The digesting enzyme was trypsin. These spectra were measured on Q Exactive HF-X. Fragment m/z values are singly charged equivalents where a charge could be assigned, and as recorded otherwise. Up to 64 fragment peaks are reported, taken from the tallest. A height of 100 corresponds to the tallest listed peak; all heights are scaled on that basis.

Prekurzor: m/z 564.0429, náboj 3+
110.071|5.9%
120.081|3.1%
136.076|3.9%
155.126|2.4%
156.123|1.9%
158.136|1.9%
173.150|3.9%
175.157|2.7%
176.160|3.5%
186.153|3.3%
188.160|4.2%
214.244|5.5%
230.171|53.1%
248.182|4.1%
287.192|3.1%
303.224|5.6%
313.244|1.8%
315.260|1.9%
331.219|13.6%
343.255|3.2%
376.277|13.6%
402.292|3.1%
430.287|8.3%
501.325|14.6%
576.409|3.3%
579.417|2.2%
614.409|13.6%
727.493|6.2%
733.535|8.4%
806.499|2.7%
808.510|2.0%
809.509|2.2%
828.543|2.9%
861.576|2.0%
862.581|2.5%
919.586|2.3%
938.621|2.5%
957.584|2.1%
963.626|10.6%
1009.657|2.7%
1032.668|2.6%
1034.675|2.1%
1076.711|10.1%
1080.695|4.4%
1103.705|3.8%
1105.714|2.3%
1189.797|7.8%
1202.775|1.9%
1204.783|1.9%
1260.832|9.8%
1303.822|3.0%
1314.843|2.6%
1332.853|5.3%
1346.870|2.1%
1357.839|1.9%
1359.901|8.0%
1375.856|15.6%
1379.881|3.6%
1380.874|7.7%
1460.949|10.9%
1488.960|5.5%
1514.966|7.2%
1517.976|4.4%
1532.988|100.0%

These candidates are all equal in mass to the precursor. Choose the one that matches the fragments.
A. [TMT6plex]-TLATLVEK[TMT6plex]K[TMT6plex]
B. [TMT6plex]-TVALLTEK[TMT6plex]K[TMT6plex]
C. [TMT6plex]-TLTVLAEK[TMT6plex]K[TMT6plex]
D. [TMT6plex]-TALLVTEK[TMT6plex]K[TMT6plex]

It's B: [TMT6plex]-TVALLTEK[TMT6plex]K[TMT6plex].

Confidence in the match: 99%
Ions assigned: 230.171 intact tag, 303.224 a1, 331.219 b1, 376.277 y1, 402.292 a2, 430.287 b2, 501.325 b3, 614.409 b4, 727.493 b5, 733.535 y2, 828.543 b6, 862.581 y3, 957.584 b7, 963.626 y4, 1076.711 y5, 1189.797 y6, 1260.832 y7, 1314.843 b8, 1359.901 y8